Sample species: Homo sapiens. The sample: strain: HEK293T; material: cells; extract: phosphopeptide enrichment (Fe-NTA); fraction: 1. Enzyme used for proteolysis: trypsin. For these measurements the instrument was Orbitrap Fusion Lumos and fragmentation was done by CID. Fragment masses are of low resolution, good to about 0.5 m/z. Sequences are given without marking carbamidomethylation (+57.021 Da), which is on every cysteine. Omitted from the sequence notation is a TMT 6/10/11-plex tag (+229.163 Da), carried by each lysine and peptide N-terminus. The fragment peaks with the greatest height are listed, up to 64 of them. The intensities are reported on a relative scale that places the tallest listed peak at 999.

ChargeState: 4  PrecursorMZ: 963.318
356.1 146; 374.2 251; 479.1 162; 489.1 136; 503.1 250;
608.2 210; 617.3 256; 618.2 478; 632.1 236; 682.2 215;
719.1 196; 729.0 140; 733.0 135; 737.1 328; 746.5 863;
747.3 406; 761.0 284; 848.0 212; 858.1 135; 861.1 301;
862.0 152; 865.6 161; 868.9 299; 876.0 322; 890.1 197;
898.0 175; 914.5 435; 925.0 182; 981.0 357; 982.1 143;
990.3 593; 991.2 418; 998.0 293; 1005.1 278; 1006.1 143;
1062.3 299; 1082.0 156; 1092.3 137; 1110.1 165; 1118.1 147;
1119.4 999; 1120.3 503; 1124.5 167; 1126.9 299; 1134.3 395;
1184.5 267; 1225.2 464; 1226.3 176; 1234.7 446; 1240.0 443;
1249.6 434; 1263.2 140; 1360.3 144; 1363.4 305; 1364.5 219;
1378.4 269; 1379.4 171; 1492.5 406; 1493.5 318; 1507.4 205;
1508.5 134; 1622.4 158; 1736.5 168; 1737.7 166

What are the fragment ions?
  1119.4 b7
  746.5 b4
  990.3 b6
  1120.3 b7 M+1
  1225.2 y10
  1240.0 b18-H2O²⁺
  991.2 b6 M+1
  747.3 b4 M+1
  1492.5 b10
  981.0 y8
  737.1 y6
  1493.5 b10 M+1
  1363.4 b9
  861.1 b5
  868.9 b12²⁺
  1062.3 b15²⁺
  1126.9 b16²⁺
  998.0 b14²⁺
  1184.5 b17²⁺
  617.3 b3
  1364.5 b9 M+1
  608.2 y5
  719.1 y6-H2O
  1226.3 y10 M+1
  1736.5 b12
  1737.7 b12 M+1
  1110.1 y9
  479.1 y4
  1622.4 b24²⁺
  862.0 b5 M+1
  982.1 y8 M+1
  1092.3 y9-H2O

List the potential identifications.
EEEEDEEDEEDEEEEEDEEDEDEEEDDDD
Confidence: confident, 99%
Lower-ranked matches: none in contention

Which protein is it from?
High mobility group protein B1 (HMGB1, P09429), residues 186 to 214.

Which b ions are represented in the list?
b3, b4, b5, b6, b7, b9, b10, b12, b14, b15, b16, b17 and b24.

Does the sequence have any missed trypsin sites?
No, none.